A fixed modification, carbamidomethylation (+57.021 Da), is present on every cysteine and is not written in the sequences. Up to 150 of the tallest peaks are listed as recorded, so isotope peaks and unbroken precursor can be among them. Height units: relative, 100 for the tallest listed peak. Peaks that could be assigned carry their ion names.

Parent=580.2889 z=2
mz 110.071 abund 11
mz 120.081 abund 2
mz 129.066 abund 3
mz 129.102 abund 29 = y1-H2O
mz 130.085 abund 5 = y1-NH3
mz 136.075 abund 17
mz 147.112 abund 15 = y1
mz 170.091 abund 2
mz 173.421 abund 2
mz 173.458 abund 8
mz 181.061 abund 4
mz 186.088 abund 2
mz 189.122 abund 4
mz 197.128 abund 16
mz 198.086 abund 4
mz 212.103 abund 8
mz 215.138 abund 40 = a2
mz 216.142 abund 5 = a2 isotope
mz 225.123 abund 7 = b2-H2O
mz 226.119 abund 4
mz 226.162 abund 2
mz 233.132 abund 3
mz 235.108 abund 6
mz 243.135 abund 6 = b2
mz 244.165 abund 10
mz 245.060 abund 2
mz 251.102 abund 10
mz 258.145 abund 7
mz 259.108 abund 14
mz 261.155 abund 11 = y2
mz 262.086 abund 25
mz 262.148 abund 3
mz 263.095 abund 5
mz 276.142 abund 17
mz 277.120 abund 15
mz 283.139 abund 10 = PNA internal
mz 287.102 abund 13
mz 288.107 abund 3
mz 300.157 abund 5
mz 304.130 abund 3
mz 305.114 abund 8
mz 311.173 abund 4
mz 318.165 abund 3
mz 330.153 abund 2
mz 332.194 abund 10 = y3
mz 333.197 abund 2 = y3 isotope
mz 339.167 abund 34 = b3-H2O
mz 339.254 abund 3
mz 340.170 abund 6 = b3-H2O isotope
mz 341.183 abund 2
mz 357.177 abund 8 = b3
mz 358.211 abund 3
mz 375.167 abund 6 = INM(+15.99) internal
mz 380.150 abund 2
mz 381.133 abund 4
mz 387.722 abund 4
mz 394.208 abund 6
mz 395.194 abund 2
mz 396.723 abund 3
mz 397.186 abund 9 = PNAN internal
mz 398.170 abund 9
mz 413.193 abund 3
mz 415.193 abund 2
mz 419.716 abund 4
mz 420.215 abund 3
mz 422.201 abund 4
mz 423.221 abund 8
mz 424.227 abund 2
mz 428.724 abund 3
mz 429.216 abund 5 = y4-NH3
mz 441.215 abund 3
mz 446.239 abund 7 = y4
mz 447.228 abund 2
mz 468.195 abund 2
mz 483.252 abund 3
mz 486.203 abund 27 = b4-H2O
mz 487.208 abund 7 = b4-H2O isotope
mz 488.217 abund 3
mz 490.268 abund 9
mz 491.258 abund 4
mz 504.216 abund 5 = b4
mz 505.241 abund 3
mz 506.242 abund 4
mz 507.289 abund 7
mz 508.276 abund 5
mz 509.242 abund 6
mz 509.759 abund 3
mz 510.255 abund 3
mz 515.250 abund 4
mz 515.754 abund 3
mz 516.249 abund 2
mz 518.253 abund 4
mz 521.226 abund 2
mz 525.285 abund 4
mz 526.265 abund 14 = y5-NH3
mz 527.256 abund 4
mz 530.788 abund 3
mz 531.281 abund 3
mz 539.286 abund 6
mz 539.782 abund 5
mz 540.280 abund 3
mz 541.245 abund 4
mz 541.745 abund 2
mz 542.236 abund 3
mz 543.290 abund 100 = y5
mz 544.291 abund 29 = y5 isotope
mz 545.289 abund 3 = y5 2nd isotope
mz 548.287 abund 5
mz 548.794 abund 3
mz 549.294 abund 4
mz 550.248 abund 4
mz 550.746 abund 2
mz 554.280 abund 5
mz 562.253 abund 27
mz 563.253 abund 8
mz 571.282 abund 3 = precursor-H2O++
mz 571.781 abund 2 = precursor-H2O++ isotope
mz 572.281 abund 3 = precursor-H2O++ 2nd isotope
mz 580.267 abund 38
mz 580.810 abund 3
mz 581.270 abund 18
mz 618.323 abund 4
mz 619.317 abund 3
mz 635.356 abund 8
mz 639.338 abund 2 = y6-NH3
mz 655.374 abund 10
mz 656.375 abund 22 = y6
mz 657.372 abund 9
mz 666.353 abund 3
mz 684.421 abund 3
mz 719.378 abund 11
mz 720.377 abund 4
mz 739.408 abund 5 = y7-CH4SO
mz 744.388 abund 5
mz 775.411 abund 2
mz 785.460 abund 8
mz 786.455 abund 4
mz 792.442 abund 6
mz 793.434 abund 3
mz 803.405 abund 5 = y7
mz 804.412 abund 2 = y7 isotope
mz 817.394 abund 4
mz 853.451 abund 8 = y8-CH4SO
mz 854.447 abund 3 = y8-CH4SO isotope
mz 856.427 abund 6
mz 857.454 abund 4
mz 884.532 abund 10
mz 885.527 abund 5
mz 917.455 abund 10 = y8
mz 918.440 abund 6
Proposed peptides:
1) EINM(+15.99)IPNANK: 90%
Mods: oxidation on M4; Molecular formula: C48H82N14O17S; Intensity explained: 41%; Bonds covered: 8 of 9; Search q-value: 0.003; Protein's organism: Fusobacterium nucleatum

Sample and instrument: The sample was obtained from Fusobacterium nucleatum subsp. nucleatum ATCC 23726. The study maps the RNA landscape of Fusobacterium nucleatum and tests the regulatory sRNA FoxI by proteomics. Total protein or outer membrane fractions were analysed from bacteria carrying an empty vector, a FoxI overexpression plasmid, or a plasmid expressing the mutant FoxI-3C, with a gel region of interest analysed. Recorded for this sample: strain: ATCC 23726. Cleavage enzyme: trypsin. These are HCD spectra acquired on Orbitrap Fusion.